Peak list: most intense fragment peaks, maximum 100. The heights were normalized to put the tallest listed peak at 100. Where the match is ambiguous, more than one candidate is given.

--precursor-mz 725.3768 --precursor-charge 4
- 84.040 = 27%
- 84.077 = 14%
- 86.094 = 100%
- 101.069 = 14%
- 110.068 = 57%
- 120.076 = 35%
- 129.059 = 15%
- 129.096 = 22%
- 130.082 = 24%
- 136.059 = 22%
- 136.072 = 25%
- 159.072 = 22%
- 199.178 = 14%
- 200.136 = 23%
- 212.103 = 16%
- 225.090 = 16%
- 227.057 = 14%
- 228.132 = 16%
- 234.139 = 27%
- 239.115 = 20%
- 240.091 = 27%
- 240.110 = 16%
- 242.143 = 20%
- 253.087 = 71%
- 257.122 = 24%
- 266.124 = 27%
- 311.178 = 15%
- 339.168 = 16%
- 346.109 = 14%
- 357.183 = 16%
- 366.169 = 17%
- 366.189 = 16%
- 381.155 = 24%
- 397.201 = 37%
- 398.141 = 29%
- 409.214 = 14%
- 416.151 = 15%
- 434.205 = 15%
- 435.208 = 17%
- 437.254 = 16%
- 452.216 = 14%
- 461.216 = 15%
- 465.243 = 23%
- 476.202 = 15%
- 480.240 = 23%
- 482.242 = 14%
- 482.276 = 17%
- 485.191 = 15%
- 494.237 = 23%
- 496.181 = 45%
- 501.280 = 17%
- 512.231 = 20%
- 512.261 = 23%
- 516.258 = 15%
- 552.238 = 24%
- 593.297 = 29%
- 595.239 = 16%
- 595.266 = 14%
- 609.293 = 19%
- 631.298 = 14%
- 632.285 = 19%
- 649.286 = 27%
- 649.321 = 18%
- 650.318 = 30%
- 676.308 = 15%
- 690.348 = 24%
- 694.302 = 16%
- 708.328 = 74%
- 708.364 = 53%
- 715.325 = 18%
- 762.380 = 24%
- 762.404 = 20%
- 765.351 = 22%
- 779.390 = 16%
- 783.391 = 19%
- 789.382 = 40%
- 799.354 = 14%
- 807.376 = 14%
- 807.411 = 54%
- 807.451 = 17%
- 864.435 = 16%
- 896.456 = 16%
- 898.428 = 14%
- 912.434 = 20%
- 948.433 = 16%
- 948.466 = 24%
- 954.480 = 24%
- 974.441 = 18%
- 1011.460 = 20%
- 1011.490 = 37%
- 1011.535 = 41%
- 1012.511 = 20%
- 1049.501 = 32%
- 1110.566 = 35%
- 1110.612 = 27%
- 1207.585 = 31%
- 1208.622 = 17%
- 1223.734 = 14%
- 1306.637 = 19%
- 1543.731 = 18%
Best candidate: VLDHQDVFGVLLQQVGTTGEIHDYSK
P(correct): 99%
Modifications: none; Precursor error: +7.6 ppm; Backbone bonds with an ion: 14 of 25; Organism: Klebsiella pneumoniae; Precursor neutral mass: 2897.478 Da; Residues whose order the peaks leave open: V1-H4, L11-Q14, V15-T17, G19-E20, Y24-K26
Annotation: 86.094 Imm-L/I, 101.069 Imm-Q, 397.201 y3, 465.243 b4, 494.237 internal-LDHQ, 496.181 internal-DHQD, 512.231 y4, 593.297 b5, 595.266 y11-H2O++, 649.286 y5, 708.328 b6, 762.380 y6, 789.382 b7-H2O, 807.411 b7, 948.433 y8, 954.480 b8, 1011.490 b9, 1049.501 y9, 1110.566 b10, 1208.622 y22-H2O++, 1306.637 y12

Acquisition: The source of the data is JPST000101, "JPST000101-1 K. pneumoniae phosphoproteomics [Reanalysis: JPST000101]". The biological material was derived from Klebsiella pneumoniae. Bacterial proteins digested, phosphopeptides enriched, analysed by LC-MS/MS on a TripleTOF 5600. Experimental condition: extract: phosphopeptide enrichment. The proteins were cleaved with trypsin. Measured on TripleTOF 5600.